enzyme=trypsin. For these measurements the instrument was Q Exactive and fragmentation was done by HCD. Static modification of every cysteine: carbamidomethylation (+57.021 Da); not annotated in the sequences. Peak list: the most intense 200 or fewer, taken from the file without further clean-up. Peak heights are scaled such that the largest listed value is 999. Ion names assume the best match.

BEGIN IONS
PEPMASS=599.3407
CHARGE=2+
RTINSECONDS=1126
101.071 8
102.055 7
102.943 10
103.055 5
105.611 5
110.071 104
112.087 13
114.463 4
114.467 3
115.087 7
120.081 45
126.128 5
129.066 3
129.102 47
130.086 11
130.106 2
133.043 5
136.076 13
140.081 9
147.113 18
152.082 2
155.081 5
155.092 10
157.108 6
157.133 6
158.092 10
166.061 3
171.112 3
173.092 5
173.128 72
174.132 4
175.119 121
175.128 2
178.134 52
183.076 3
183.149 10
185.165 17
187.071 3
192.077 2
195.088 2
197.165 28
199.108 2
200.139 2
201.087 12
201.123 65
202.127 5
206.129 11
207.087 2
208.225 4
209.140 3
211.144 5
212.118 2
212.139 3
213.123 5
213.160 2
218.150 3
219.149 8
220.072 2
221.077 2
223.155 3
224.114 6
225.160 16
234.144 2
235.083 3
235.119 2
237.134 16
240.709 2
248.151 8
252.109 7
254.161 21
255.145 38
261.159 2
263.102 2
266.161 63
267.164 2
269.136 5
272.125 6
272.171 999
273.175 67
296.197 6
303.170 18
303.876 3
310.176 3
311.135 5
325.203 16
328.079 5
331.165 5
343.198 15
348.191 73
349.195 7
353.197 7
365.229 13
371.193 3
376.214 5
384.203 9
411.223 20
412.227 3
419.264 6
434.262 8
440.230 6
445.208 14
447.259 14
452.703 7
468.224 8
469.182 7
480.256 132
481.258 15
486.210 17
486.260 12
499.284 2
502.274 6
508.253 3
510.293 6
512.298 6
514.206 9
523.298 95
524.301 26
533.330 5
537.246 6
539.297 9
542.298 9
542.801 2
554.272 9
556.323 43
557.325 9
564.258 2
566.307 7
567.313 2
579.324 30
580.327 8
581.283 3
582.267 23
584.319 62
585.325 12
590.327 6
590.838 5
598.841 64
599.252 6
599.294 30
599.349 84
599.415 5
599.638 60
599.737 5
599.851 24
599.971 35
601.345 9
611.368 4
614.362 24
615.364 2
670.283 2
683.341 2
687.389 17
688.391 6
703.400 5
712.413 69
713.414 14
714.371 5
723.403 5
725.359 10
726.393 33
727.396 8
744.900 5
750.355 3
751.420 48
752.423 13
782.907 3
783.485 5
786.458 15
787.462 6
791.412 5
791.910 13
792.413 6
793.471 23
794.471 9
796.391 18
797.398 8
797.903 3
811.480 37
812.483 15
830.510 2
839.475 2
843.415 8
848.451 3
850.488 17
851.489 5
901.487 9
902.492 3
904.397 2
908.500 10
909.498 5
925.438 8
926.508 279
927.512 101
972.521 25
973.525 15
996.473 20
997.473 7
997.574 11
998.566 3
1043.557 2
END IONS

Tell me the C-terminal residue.
Arginine, symbol R.

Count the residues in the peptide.
10 residues long.

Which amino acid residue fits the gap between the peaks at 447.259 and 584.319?
The spacing of 137.060 matches histidine (H), whose residue mass is 137.059.

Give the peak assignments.
y1 +R 175.119 | y2 +P 272.171 | y5 +KVD 614.362 | y6 +H 751.420 | y6++ 376.214 | y7 +V 850.488 | y8++ +F 499.284 | b2 +SL 201.123 | b3 +F 348.191 | b4 +V 447.259 | b5 +H 584.319 | b6 +K 712.413 | b7 +V 811.480 | b8 +D 926.508 | y1-H2O 157.108 | y1-NH3 158.092 | y2-H2O 254.161 | y2-NH3 255.145 | b5-H2O 566.307 | b7-H2O 793.471 | b8-H2O 908.500 | a2 173.128 | a4 419.264 | a5 556.323 | a7 783.485 | internal VH-CO 209.140 | internal VH 237.134 | internal LF 261.159 | internal HK 266.161 | internal KVD 343.198 | internal VHK 365.229 | internal FVH 384.203 | internal HKVD 480.256 | internal FVHK 512.298 | imm. H 110.071 | imm. R-NH3 112.087 | imm. F 120.081 | a2 M+1 174.132 | b2 M+1 202.127 | internal HK M+1 267.164 | y2 M+1 273.175 | b3 M+1 349.195 | internal HKVD M+1 481.258 | a5 M+1 557.325 | b5-H2O M+1 567.313 | b5 M+1 585.325 | y5 M+1 615.364 | b6 M+1 713.414 | y6 M+1 752.423 | b7-H2O M+1 794.471 | b7 M+1 812.483 | y7 M+1 851.489 | b8-H2O M+1 909.498 | b8 M+1 927.512

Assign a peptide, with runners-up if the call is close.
{"SLFVHKVDPR": "99%"}

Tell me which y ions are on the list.
y1, y2, y5, y6, y7 and y8.

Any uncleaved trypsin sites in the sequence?
Cleavage did not occur after K6; the total is 1.